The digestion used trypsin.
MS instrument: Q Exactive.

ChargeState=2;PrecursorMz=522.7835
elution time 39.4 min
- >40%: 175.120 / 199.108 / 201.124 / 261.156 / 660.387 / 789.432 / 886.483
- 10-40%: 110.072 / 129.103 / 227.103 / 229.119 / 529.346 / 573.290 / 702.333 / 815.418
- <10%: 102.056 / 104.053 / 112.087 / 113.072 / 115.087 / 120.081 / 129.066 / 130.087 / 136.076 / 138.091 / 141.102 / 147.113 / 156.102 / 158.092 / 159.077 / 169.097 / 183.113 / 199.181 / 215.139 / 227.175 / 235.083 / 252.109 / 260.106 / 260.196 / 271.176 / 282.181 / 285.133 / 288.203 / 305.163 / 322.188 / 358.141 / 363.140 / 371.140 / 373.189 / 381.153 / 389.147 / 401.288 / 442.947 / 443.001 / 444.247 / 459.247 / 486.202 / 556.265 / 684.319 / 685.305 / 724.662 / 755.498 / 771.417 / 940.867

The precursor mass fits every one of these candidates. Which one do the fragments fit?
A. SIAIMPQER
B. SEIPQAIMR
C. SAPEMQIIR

C - SAPEMQIIR.

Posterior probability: 0.99
Fragment annotation: 660.387 y5, 789.432 y6, 886.483 y7, 199.108 internal PE-28, 175.120 y1, 227.103 internal PE, 529.346 y4, 159.077 b2, 288.203 y2, 260.106 internal MQ, 401.288 y3, 158.092 y1-17, 322.188 y5-17(2+), 771.417 y6-18, 141.102 internal AP-28, 486.202 internal PEMQ, 169.097 internal AP, 358.141 internal PEM, 271.176 y2-17, 112.087 Imm-R-17, 371.140 internal EMQ-18, 373.189 internal MQI, 102.056 Imm-E, 104.053 Imm-M, 389.147 internal EMQ, 199.181 internal II-28, 227.175 internal II
Likely interfering peptide: DLLENHFR/2 at m/z 522.27, with 229.119 b2, 459.247 y3, 573.290 y4, 702.333 y5, 815.418 y6